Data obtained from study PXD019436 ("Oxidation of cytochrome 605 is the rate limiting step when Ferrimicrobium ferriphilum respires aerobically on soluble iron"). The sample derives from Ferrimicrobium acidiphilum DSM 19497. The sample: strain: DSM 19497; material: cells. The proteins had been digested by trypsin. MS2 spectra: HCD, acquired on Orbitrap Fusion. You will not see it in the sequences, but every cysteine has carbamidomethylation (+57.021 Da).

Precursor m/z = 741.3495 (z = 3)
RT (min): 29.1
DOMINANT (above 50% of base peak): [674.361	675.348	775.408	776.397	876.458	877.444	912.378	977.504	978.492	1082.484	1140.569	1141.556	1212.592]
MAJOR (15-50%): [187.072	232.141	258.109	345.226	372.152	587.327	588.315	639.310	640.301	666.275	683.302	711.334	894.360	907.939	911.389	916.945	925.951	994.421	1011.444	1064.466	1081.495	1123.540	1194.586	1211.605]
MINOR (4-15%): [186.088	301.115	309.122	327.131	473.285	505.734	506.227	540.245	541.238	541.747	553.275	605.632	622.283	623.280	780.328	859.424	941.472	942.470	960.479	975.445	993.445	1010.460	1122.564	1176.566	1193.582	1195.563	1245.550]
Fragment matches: 232.141 (y2) | 345.226 (y3) | 473.285 (y4) | 587.327 (y5) | 674.361 (y6) | 775.408 (y7) | 876.458 (y8) | 977.504 (y9) | 1140.569 (y10) | 1211.605 (y11) | 925.951 (y17^2+) | 187.072 (b2) | 258.109 (b3) | 372.152 (b4) | 683.302 (b7) | 912.378 (b9) | 1011.444 (b10) | 1082.484 (b11) | 1245.550 (b12) | 859.424 (y8-17) | 960.479 (y9-17) | 1122.564 (y10-18) | 1123.540 (y10-17) | 1194.586 (y11-17) | 916.945 (y17-18^2+) | 666.275 (b7-17) | 894.360 (b9-18) | 994.421 (b10-17) | 1064.466 (b11-18) | 186.088 (internal AN) | 301.115 (internal DAN) | 327.131 (internal NPD)
Proposed peptides:
#1 ADANPDVN(+0.98)NVAYTTTSNQLGR [low, 50%]
#2 ADANPDVNN(+0.98)VAYTTTSNQLGR [very low, 20%]
#3 ADANPDVNNVAYTTTSN(+0.98)QLGR [very low, 10%]
Observed mass: 2221.027 Da